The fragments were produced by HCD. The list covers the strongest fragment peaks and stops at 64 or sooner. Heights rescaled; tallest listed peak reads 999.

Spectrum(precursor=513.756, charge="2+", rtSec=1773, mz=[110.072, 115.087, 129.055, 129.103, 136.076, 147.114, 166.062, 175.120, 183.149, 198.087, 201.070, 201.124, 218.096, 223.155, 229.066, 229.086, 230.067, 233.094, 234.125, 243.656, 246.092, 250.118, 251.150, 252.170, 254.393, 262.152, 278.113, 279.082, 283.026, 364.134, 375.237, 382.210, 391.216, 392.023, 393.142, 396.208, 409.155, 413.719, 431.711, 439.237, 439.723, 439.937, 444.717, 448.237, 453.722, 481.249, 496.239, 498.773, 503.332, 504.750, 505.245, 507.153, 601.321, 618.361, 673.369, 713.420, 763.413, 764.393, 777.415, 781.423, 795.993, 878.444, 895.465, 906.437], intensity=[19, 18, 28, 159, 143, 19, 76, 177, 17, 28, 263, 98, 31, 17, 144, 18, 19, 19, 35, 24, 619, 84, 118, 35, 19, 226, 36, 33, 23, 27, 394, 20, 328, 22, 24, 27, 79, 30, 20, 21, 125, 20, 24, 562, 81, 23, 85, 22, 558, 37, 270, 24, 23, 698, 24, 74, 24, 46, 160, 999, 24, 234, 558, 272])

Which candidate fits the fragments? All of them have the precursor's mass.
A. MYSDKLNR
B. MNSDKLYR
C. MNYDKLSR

Result: C, MNYDKLSR. The counts of b and y ions that match are 3 for A, 6 for B and 12 for C.

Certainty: 0.99
Peaks accounted for:
mz,ion
136.076,immonium Y
175.120,y1
201.124,internal LS
218.096,a2
229.066,b2-NH3
243.656,y4-NH3++
246.092,b2
250.118,internal NY-CO
252.170,y4++
262.152,y2
278.113,internal NY
375.237,y3
382.210,y6-H2O++
391.216,y6++
393.142,internal NYD
409.155,b3
439.723,y7-NH3++
448.237,y7++
503.332,y4
504.750,prec-H2O++
505.245,prec-NH3++
507.153,b4-NH3
618.361,y5
763.413,y6-H2O
764.393,y6-NH3
781.423,y6
878.444,y7-NH3
895.465,y7